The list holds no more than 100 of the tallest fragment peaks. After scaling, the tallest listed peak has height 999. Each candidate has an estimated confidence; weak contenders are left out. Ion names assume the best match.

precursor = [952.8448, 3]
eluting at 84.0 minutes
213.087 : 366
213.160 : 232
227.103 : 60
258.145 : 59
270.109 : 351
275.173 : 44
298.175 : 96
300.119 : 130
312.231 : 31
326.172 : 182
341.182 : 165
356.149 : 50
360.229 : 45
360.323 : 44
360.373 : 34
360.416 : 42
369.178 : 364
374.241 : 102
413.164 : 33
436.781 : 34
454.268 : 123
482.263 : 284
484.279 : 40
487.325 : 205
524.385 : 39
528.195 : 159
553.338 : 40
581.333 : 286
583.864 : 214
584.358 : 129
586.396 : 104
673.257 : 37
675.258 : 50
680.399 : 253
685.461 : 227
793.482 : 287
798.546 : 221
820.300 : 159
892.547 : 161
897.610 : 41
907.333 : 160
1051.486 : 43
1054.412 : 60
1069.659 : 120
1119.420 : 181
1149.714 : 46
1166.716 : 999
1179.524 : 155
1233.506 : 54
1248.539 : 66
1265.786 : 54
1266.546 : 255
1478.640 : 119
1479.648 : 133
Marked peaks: 213.087 is int(PD); 213.160 is b2+; 227.103 is int(PE); 258.145 is y2-NH3+; 270.109 is int(PGD); 275.173 is y2+; 300.119 is int(SPD); 312.231 is int(VIV); 326.172 is int(PDI); 356.149 is int(PEE); 360.229 is b3+; 369.178 is int(VPGD); 374.241 is y3+; 482.263 is int(PGDVI); 487.325 is y4+; 528.195 is int(PEEGD); 581.333 is int(PGDVIV); 583.864 is y11++; 586.396 is y5+; 685.461 is y6+; 798.546 is y7+; 897.610 is y8+; 1069.659 is y10+; 1166.716 is y11+; 1179.524 is b10+; 1248.539 is b11-H2O+; 1265.786 is y12+; 1266.546 is b11+; 1478.640 is b13+; 1479.648 is b13+ isotope
Ranking:
- IVFPEEGDYESPDIVPGDVIVVLVQK [firm, 99%]
Monoisotopic mass: 2855.4844 Da; Share of listed intensity explained: 71%; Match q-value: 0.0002; From protein: Heat shock protein (ddj1, Q54VQ1); Protein positions: 229-254

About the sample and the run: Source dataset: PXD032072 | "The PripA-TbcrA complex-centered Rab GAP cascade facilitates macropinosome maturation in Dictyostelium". Source organism: Dictyostelium discoideum. The sample was digested using trypsin. Note that the data were acquired on Q Exactive with HCD fragmentation.